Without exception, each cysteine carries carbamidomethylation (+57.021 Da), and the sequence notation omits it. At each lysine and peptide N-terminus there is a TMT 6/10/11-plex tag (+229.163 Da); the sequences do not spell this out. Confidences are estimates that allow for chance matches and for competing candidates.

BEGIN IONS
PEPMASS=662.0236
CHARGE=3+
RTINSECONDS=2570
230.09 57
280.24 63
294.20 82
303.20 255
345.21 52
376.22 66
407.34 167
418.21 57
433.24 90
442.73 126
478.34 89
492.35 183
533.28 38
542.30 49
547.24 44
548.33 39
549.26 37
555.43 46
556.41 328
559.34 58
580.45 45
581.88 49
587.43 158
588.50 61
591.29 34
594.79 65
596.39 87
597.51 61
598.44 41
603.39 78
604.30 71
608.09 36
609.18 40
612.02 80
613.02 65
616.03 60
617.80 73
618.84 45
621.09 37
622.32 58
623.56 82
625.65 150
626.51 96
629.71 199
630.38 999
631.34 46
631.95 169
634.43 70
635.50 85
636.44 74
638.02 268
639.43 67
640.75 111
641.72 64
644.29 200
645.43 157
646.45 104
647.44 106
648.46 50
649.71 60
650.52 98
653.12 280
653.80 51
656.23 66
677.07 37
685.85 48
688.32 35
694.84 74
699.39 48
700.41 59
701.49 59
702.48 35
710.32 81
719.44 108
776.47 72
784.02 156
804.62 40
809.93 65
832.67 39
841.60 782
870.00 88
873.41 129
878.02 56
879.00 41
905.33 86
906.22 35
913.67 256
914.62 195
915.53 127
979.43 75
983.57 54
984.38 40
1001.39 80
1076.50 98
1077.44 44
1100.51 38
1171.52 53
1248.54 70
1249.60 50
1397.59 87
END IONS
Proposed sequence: KPEAVQYYEDGAR
Posterior probability: 99%
PTMs: only the fixed ones
Theoretical neutral mass: 1983.0467 Da
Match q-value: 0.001
Source protein: Serine/threonine-protein phosphatase PGAM5, mitochondrial (PGAM5, Q96HS1)
Protein positions: 191-203
Protein's organism: Homo sapiens
Measured neutral mass: 1983.049 Da
Specificity: one end was not made by the enzyme
Fragment ions:
mz,ion
294.20,b1^2
303.20,y3
407.34,b3^2
418.21,y4
442.73,b4^2
492.35,b5^2 or y8-H2O^2
547.24,y5
556.41,b6^2
587.43,b1
588.50,b1 iso1
638.02,b7^2
699.39,y12^2
710.32,y6
719.44,b8^2
784.02,b9^2
841.60,b10^2
870.00,b11^2
873.41,y7
905.33,b12^2
983.57,b5
984.38,b5 iso1
1001.39,y8
1100.51,y9
1171.52,y10
1397.59,y12

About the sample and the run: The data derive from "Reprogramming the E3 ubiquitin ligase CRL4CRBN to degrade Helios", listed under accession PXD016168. Organism(s): Homo sapiens. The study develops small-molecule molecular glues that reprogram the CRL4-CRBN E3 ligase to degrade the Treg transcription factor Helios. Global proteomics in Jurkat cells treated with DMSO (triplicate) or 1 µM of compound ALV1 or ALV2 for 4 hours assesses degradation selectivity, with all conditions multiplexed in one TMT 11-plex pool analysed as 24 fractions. Experimental condition: run type: fraction series; strain: Jurkat; material: cells; health: T-cell acute lymphoblastic leukemia cell line; time: 4 hours; tmt channels: vehicle (DMSO) x3, ALV1 1 µM, ALV2 1 µM; fraction: 4. The protein sample was treated with trypsin for digestion. Spectra were acquired by CID fragmentation; the instrument was Orbitrap Fusion Lumos. Expect fragment mass errors of up to 0.5 m/z.